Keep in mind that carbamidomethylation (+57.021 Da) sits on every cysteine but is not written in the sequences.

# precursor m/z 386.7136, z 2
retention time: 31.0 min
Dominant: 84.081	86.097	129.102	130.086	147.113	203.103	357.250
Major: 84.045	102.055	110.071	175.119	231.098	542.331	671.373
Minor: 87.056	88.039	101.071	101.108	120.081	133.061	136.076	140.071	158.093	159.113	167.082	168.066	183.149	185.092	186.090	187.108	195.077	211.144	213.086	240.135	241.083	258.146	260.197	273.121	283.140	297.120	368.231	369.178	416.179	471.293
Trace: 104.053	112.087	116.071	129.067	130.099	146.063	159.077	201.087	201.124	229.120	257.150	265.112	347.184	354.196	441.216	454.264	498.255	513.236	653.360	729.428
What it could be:
* TEANPLK	0.99
Molecular formula: C33H57N9O12
Bond coverage: 6 of 6
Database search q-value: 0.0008
Measured neutral mass: 771.413 Da
Specificity: one end was not made by the enzyme
Matched peaks: 147.113 y1, 260.197 y2, 357.250 y3, 471.293 y4, 542.331 y5, 671.373 y6, 231.098 b2, 416.179 b4, 513.236 b5, 129.102 y1-H2O, 130.086 y1-NH3, 454.264 y4-NH3, 653.360 y6-H2O, 213.086 b2-H2O, 203.103 a2, 183.149 int(PL-CO), 201.087 int(EA), 211.144 int(PL), 283.140 int(ANP), 84.045 immonium E-H2O, 84.081 immonium K-NH3, 86.097 immonium L/I, 87.056 immonium N, 101.108 immonium K, 102.055 immonium E

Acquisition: Sample source (organism): Bombyx mori. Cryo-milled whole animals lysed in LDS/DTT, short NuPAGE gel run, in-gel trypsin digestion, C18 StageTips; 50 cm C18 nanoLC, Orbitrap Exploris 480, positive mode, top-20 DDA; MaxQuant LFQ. Experimental condition: material: whole animal; time: egg, freshly laid (white); stage: egg. Digest: trypsin. Measured on Orbitrap Exploris 480 (HCD).